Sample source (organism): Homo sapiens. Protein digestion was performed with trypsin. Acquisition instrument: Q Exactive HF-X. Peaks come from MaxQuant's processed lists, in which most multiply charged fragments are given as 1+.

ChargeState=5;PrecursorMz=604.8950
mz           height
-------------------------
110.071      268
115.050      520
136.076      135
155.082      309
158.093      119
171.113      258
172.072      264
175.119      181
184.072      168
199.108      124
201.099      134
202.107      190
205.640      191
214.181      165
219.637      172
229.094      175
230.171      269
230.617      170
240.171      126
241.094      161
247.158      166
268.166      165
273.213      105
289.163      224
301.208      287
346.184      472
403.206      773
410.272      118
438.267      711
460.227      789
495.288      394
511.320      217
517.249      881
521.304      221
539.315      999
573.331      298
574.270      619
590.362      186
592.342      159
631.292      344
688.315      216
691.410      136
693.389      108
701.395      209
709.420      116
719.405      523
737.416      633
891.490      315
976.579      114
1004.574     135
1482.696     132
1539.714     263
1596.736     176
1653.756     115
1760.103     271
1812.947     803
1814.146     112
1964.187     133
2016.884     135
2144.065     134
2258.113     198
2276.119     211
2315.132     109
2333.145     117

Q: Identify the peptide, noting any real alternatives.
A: [TMT6plex]-AHTPTPGIYMGRPTHSGGGGGGGGGGGGGGGGR (99%)

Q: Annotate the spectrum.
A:
110.071  imm. H
115.050  int GG
136.076  imm. Y
155.082  int PG
158.093  y(1)-NH3
171.113  int GI
172.072  int GGG
175.119  y(1)
199.108  int TP
202.107  y(5)^2
219.637  b(2)^2
229.094  int GGGG
230.171  cleaved tag
230.617  y(6)^2
268.166  int PGI
273.213  a(1)
289.163  y(3)
301.208  b(1)
346.184  y(4)
403.206  y(5)
410.272  a(2)
438.267  b(2)
460.227  y(6)
511.320  a(3)
517.249  y(7)
521.304  b(3)-H2O
539.315  b(3)
574.270  y(8)
631.292  y(9)
688.315  y(10)
709.420  a(5)
719.405  b(5)-H2O
737.416  b(5)
891.490  b(7)
976.579  a(8)
1004.574  b(8)
2016.884  y(25)
2144.065  b(20)-H2O
2258.113  b(22)-H2O
2276.119  b(22)
2315.132  b(23)-H2O
2333.145  b(23)

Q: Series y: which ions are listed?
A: y1, y3, y4, y5, y6, y7, y8, y9, y10 and y25.

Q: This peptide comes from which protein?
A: Transformer-2 protein homolog alpha (TRA2A, Q13595), residues 200 to 232.